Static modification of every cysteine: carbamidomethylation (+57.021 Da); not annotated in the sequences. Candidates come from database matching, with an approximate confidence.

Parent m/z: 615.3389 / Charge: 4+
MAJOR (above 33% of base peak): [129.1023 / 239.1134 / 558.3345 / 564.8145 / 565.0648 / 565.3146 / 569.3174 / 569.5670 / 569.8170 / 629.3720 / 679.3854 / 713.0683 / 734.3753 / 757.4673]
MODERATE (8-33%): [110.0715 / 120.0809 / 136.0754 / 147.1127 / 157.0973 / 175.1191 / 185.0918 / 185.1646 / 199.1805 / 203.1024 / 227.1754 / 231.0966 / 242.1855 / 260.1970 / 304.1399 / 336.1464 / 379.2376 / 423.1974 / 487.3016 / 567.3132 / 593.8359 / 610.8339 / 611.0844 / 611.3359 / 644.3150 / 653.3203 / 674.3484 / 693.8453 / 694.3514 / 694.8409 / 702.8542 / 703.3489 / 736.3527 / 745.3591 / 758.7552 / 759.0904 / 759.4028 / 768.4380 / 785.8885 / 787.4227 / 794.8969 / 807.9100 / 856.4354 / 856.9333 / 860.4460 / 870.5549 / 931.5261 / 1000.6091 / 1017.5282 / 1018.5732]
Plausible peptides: {"SPHTPHERFEGLTVLKAAQLAR": "very strong, 99%"}
Molecular formula: C109H176N34O31; Monoisotopic mass: 2457.3241 Da; Precursor mass error: +1.0 ppm; Bonds covered: 11 of 21; From protein: Prolyl 3-hydroxylase 3 (P3H3, Q8IVL6); Observed mass: 2457.326 Da; Residues the ladder does not order: S1-P2, P5-L12, Q19-A21
Peak assignments:
| m/z | ion |
|---|---|
| 175.1191 | y(1) |
| 487.3016 | y(4) |
| 558.3345 | y(5) |
| 629.3720 | y(6) |
| 757.4673 | y(7) |
| 379.2376 | y(7)++ |
| 870.5549 | y(8) |
| 1018.5732 | y(18)++ |
| 679.3854 | y(18)+++ |
| 713.0683 | y(19)+++ |
| 758.7552 | y(20)+++ |
| 569.3174 | y(20)++++ |
| 185.0918 | b(2) |
| 423.1974 | b(4) |
| 694.8409 | b(12)++ |
| 745.3591 | b(13)++ |
| 794.8969 | b(14)++ |
| 304.1399 | b(3)-H2O |
| 736.3527 | b(13)-H2O++ |
| 785.8885 | b(14)-H2O++ |
| 157.0973 | a(2) |
| 610.8339 | precursor-H2O++++ |
| 611.0844 | precursor-NH3++++ |
| 110.0715 | immonium H |
| 120.0809 | immonium F |
| 569.5670 | y(20)++++ iso1 |
| 569.8170 | y(20)++++ iso2 |
| 611.3359 | precursor-NH3++++ iso1 |
| 759.0904 | y(20)+++ iso1 |

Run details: Organism of origin: Homo sapiens. Digested with trypsin. Precursors were fragmented using HCD.